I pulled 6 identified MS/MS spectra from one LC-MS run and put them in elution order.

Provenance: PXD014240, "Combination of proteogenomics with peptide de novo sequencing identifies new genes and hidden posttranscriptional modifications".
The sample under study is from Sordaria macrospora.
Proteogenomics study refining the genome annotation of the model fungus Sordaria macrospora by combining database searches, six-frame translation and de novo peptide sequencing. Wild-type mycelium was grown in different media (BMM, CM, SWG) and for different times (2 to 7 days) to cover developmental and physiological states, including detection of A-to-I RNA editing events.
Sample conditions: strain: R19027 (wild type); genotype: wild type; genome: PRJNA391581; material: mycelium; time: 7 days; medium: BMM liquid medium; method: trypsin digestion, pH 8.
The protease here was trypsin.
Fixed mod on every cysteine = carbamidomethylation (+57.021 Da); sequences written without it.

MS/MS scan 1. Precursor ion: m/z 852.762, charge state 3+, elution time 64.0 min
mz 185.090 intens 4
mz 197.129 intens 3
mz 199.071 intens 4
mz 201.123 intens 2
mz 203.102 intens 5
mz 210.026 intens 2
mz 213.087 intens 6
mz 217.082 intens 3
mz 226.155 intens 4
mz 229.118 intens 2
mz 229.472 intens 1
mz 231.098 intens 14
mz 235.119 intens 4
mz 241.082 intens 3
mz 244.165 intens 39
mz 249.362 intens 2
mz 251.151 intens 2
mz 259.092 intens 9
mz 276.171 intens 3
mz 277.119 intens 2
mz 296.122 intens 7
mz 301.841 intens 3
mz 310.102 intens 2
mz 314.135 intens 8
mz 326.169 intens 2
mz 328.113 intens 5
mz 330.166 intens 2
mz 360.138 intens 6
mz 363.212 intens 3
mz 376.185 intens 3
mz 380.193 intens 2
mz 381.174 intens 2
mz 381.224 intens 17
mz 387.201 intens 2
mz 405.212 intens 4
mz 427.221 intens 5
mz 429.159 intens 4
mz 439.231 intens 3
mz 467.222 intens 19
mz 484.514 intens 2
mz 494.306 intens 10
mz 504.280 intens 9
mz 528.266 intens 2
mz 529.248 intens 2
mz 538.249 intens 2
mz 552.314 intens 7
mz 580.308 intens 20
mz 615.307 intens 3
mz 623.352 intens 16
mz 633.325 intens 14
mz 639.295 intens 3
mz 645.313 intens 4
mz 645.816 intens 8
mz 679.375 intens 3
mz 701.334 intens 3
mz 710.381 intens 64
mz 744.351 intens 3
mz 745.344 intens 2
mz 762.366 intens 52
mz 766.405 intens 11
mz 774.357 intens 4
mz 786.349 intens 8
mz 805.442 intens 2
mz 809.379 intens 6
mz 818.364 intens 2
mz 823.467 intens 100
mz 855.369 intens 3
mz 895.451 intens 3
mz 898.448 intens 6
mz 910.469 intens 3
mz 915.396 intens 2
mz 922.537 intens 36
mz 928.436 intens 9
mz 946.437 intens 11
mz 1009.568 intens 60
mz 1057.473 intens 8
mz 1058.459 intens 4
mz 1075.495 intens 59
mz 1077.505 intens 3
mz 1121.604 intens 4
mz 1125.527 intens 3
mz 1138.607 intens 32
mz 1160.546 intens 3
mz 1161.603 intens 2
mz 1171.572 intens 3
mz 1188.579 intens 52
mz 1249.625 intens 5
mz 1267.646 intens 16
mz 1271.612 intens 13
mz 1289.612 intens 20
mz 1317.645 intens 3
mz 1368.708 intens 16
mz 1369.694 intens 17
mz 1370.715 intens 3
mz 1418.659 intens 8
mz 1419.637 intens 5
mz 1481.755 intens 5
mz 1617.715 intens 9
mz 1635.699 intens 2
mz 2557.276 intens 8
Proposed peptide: KFEVEEPSEITEESVLSELHPK (confidence 99%)
Molecular formula: C113H178N26O41
Observed mass: 2555.264 Da
Peak labels:
m/z 244.165: y2+
m/z 381.224: y3+
m/z 494.306: y4+
m/z 623.352: y5+
m/z 710.381: y6+
m/z 823.467: y7+
m/z 922.537: y8+
m/z 1009.568: y9+
m/z 1138.607: y10+
m/z 1267.646: y11+
m/z 1368.708: y12+
m/z 276.171: b2+
m/z 405.212: b3+
m/z 504.280: b4+
m/z 633.325: b5+
m/z 762.366: b6+
m/z 946.437: b8+
m/z 1075.495: b9+
m/z 538.249: b9++
m/z 1188.579: b10+
m/z 1289.612: b11+
m/z 645.313: b11++
m/z 1418.659: b12+
m/z 774.357: b13++
m/z 226.155: y2-H2O+
m/z 363.212: y3-H2O+
m/z 805.442: y7-H2O+
m/z 1249.625: y11-H2O+
m/z 387.201: b3-H2O+
m/z 615.307: b5-H2O+
m/z 744.351: b6-H2O+
m/z 745.344: b6-NH3+
m/z 928.436: b8-H2O+
m/z 1057.473: b9-H2O+
m/z 1058.459: b9-NH3+
m/z 529.248: b9-H2O++
m/z 1271.612: b11-H2O+
m/z 701.334: b12-NH3++
m/z 1617.715: b14-NH3+
m/z 185.090: internal PS
m/z 199.071: internal SE-H2O
m/z 201.123: internal LS
m/z 203.102: internal TE-CO
m/z 213.087: internal TE-H2O
m/z 217.082: internal SE
m/z 229.118: internal EV
m/z 231.098: internal TE
m/z 235.119: internal HP
m/z 241.082: internal EE-H2O
m/z 251.151: internal LH
m/z 259.092: internal EE
m/z 277.119: internal FE
m/z 296.122: internal EPS-H2O
m/z 314.135: internal EPS
m/z 330.166: internal SEI
m/z 360.138: internal TEE
m/z 376.185: internal FEV
m/z 380.193: internal ELH
m/z 467.222: internal SELH
m/z 528.266: internal PSEIT

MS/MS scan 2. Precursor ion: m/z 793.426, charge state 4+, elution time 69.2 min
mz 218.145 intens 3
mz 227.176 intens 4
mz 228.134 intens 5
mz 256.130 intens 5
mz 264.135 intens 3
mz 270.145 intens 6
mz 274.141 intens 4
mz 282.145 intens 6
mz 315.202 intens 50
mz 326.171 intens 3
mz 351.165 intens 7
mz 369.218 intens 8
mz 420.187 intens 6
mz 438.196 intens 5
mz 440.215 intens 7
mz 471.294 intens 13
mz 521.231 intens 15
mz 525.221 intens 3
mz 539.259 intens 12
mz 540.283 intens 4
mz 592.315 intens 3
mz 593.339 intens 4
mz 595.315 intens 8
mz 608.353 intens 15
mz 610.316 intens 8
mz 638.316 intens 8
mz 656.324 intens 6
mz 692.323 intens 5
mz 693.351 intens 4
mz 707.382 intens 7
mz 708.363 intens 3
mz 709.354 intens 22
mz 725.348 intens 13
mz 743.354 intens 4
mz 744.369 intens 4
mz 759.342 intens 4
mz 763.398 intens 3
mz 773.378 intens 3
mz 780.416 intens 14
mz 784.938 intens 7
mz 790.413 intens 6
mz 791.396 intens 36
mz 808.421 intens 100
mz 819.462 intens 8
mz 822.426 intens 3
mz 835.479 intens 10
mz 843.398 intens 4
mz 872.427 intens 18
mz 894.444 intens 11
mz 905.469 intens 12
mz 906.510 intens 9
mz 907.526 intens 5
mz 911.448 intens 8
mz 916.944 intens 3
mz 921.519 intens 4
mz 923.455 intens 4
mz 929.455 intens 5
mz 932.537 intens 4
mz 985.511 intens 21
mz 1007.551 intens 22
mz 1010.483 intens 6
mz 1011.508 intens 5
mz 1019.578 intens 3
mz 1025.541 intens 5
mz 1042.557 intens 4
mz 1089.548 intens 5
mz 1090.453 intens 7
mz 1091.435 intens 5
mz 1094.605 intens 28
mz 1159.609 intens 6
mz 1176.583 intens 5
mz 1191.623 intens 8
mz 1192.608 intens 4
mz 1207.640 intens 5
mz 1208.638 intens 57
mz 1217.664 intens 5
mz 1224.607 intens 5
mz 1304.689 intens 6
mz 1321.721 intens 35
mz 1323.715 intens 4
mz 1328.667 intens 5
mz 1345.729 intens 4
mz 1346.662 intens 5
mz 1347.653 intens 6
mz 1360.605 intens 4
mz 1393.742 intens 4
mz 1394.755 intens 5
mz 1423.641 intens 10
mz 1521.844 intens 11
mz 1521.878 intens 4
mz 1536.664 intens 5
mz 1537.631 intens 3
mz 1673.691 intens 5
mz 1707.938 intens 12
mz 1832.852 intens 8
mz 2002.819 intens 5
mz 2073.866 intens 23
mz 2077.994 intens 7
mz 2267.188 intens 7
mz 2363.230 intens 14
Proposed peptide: APTPDLNVPPSSSTVSVSIINSTANIHGVPAK (confidence 99%)
Molecular formula: C138H228N38O47
Observed mass: 3169.675 Da
Peak labels:
m/z 315.202: y3+
m/z 471.294: y5+
m/z 608.353: y6+
m/z 835.479: y8+
m/z 906.510: y9+
m/z 1007.551: y10+
m/z 1094.605: y11+
m/z 1208.638: y12+
m/z 1321.721: y13+
m/z 1521.844: y15+
m/z 1707.938: y17+
m/z 2363.230: y24+
m/z 270.145: b3+
m/z 595.315: b6+
m/z 709.354: b7+
m/z 808.421: b8+
m/z 905.469: b9+
m/z 1089.548: b11+
m/z 1176.583: b12+
m/z 1191.623: y12-NH3+
m/z 1304.689: y13-NH3+
m/z 1393.742: y28-H2O++
m/z 692.323: b7-NH3+
m/z 790.413: b8-H2O+
m/z 791.396: b8-NH3+
m/z 985.511: b10-NH3+
m/z 1346.662: b14-H2O+
m/z 1347.653: b14-NH3+
m/z 227.176: internal II
m/z 228.134: internal LN
m/z 256.130: internal SVS-H2O
m/z 264.135: internal PPS-H2O
m/z 274.141: internal SVS
m/z 282.145: internal PPS
m/z 326.171: internal PDL
m/z 440.215: internal PDLN
m/z 638.316: internal PTPDLN

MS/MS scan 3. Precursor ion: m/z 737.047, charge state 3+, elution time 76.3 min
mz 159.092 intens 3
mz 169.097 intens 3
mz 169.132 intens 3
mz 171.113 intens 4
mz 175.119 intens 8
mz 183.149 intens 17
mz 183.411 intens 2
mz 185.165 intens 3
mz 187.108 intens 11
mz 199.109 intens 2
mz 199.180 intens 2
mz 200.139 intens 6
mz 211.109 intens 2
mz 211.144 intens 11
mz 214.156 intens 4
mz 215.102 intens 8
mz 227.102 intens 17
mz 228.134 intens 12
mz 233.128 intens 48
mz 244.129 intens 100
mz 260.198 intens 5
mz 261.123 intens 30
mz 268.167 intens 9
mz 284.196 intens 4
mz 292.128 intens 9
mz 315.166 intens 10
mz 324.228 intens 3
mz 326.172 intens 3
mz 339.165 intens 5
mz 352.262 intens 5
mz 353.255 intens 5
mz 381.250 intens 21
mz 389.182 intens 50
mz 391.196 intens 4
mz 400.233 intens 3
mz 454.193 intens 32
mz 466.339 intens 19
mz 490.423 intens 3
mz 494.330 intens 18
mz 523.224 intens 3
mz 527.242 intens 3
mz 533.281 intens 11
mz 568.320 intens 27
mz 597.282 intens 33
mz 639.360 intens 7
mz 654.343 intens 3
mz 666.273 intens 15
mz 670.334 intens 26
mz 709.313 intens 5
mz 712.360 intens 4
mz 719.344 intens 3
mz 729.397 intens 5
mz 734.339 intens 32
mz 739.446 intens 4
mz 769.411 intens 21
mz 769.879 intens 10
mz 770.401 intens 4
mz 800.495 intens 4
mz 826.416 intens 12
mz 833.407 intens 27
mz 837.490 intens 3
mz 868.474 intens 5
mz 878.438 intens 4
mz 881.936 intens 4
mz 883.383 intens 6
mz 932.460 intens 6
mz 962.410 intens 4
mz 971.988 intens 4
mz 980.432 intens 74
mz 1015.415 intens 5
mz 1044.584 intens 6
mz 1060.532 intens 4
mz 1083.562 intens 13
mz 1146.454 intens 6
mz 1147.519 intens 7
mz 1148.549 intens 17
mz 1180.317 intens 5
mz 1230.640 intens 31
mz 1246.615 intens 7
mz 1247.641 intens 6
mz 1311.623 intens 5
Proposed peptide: GLPYQINLYSQVVHGFAM(+15.99)R (confidence 90%)
Molecular formula: C101H153N27O27S
Observed mass: 2208.119 Da
Peak labels:
m/z 175.119: y1+
m/z 597.282: y5+
m/z 734.339: y6+
m/z 833.407: y7+
m/z 1060.532: y9+
m/z 712.360: y12++
m/z 171.113: b2+
m/z 268.167: b3+
m/z 533.281: y5-CH4SO+
m/z 769.411: y7-CH4SO+
m/z 868.474: y8-CH4SO+
m/z 1083.562: y10-CH4SO+

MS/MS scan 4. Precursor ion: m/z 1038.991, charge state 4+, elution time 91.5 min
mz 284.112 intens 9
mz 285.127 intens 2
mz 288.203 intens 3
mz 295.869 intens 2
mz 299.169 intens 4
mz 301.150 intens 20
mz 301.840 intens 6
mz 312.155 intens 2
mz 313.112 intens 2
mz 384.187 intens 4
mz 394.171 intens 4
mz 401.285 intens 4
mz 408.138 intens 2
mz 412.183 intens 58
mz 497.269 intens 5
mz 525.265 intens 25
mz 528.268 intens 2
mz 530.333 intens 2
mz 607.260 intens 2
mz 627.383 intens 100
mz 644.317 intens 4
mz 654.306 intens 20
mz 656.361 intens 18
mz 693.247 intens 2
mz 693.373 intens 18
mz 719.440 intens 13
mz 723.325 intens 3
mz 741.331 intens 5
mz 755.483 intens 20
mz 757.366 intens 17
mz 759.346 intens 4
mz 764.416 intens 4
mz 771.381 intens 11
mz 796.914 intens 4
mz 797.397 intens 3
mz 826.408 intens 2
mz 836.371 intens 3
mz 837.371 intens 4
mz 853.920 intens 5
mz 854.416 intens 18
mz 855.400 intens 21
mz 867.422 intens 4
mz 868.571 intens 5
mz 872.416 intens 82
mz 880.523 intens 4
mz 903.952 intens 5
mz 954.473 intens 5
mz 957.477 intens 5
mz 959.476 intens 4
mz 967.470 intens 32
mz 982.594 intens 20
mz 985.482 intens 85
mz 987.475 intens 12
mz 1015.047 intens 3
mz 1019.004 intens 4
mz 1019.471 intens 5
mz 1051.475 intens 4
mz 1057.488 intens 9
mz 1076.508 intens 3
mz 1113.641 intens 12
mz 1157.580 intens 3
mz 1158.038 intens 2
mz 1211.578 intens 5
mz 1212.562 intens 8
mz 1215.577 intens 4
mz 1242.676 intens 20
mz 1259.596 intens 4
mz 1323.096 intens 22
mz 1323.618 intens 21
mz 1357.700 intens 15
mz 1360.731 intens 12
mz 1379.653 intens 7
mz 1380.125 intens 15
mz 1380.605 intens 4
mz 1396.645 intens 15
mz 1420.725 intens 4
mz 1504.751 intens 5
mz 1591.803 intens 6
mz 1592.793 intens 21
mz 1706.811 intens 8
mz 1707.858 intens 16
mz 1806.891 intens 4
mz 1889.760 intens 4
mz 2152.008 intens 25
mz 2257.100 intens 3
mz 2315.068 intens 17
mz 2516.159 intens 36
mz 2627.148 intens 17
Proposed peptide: (+42.01)-ATDKGLEDIPEGQIESNYDETVDSFDEMNLKPELLR (confidence 90%)
Molecular formula: C178H278N44O68S
Observed mass: 4151.935 Da
Peak labels:
m/z 288.203: y2+
m/z 401.285: y3+
m/z 530.333: y4+
m/z 627.383: y5+
m/z 755.483: y6+
m/z 868.571: y7+
m/z 982.594: y8+
m/z 1113.641: y9+
m/z 1242.676: y10+
m/z 1357.700: y11+
m/z 1591.803: y13+
m/z 1706.811: y14+
m/z 853.920: y14++
m/z 757.366: b7+
m/z 872.416: b8+
m/z 985.482: b9+
m/z 1211.578: b11+
m/z 1396.645: b13+
m/z 2627.148: y22-NH3+
m/z 967.470: b9-H2O+
m/z 1379.653: b13-NH3+
m/z 854.416: b16-H2O++
m/z 299.169: internal GQI
m/z 301.150: internal DKG
m/z 408.138: internal YDE
m/z 412.183: internal PEGQ
m/z 525.265: internal PEGQI
m/z 654.306: internal PEGQIE

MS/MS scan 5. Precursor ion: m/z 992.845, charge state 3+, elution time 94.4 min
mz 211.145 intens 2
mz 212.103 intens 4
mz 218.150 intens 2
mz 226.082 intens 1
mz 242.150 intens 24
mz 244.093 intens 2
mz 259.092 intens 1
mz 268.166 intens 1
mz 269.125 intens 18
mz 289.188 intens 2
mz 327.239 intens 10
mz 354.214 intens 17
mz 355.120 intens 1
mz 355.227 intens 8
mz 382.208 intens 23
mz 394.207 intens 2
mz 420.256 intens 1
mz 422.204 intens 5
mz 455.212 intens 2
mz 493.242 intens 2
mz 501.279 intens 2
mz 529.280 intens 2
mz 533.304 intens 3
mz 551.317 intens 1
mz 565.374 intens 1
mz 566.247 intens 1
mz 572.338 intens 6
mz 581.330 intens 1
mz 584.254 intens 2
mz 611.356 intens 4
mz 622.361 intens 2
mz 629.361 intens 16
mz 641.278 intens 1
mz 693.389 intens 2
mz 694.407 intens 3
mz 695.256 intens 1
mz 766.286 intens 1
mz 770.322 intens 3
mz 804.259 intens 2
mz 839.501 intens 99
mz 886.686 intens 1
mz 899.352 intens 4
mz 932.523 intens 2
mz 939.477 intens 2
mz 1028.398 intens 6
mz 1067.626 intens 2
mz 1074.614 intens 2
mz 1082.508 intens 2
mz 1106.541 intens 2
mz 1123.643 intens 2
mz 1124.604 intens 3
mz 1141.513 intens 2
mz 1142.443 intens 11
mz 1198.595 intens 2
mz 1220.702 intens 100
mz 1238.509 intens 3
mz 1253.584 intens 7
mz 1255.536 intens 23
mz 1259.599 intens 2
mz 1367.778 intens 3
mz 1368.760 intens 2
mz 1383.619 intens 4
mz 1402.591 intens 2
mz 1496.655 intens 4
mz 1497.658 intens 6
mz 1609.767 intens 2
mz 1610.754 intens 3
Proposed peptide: VAALPLEDEGEEENLFPGGGIPLGPSVAAK (confidence 90%)
Molecular formula: C133H210N32O45
Observed mass: 2975.513 Da
Peak labels:
m/z 218.150: y2+
m/z 289.188: y3+
m/z 572.338: y6+
m/z 629.361: y7+
m/z 839.501: y9+
m/z 420.256: y9++
m/z 1123.643: y13+
m/z 1220.702: y14+
m/z 1367.778: y15+
m/z 242.150: b3+
m/z 565.374: b6+
m/z 694.407: b7+
m/z 1253.584: b12+
m/z 1496.655: b14+
m/z 1609.767: b15+
m/z 611.356: y7-H2O+
m/z 1106.541: b11-H2O+
m/z 211.145: internal LP
m/z 212.103: internal PGG
m/z 226.082: internal EN-H2O
m/z 244.093: internal EN
m/z 259.092: internal EE
m/z 268.166: internal GIP
m/z 269.125: internal PGGG
m/z 382.208: internal PGGGI
m/z 455.212: internal PLED
m/z 551.317: internal PLGPSV
m/z 584.254: internal PLEDE
m/z 641.278: internal PLEDEG
m/z 1497.658: b14+ 13C

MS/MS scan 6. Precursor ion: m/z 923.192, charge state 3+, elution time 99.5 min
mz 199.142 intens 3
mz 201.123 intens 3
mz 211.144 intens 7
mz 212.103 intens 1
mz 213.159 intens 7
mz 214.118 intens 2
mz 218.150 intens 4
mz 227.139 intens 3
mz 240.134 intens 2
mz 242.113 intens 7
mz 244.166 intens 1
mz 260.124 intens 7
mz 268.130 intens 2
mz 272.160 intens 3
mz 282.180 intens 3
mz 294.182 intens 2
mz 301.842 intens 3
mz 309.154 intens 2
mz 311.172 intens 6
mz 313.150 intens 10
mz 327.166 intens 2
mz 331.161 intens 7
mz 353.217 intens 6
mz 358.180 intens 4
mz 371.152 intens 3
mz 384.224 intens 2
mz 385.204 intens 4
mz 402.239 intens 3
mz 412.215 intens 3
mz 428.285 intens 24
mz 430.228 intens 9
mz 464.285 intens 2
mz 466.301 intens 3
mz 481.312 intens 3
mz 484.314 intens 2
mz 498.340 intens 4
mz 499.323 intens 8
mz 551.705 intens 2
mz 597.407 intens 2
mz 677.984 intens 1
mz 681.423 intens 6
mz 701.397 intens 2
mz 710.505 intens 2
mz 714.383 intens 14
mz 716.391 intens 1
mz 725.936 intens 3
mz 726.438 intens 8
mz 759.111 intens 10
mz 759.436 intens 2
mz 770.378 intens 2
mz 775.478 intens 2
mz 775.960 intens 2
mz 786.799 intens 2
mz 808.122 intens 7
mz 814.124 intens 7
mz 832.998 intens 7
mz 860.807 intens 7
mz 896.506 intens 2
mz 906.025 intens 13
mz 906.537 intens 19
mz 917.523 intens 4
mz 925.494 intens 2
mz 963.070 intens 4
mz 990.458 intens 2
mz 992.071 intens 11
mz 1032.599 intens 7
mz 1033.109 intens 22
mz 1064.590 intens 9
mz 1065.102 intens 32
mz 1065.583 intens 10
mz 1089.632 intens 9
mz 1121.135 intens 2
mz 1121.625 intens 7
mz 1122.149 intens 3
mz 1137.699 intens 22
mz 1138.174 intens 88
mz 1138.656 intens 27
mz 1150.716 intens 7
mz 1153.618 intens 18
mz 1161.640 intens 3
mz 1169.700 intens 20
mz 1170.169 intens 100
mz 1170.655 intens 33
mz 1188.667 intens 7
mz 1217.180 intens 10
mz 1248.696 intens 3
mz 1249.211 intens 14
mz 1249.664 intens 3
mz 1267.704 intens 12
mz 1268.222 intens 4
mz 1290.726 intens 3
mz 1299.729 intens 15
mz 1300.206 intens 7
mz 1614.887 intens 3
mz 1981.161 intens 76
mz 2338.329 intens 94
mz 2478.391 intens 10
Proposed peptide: AVTGTPIM(+15.99)GLFNVSGRPLTELVPLIR (confidence 90%)
Molecular formula: C125H211N33O35S
Observed mass: 2766.554 Da
Peak labels:
m/z 498.340: y4+
m/z 597.407: y5+
m/z 1150.716: y10+
m/z 725.936: y13++
m/z 775.478: y14++
m/z 906.025: y16++
m/z 1981.161: y18+
m/z 1064.590: y19++
m/z 1121.135: y20++
m/z 2338.329: y21+
m/z 1248.696: y23++
m/z 272.160: b3+
m/z 430.228: b5+
m/z 481.312: y4-NH3+
m/z 1032.599: y19-CH4SO++
m/z 2478.391: y23-H2O+
m/z 1290.726: y24-NH3++
m/z 311.172: b4-H2O+
m/z 412.215: b5-H2O+
m/z 244.166: a3+
m/z 917.523: precursor-NH3+++
m/z 242.113: internal TGT-H2O
m/z 260.124: internal TGT
m/z 358.180: internal PIM(+15.99)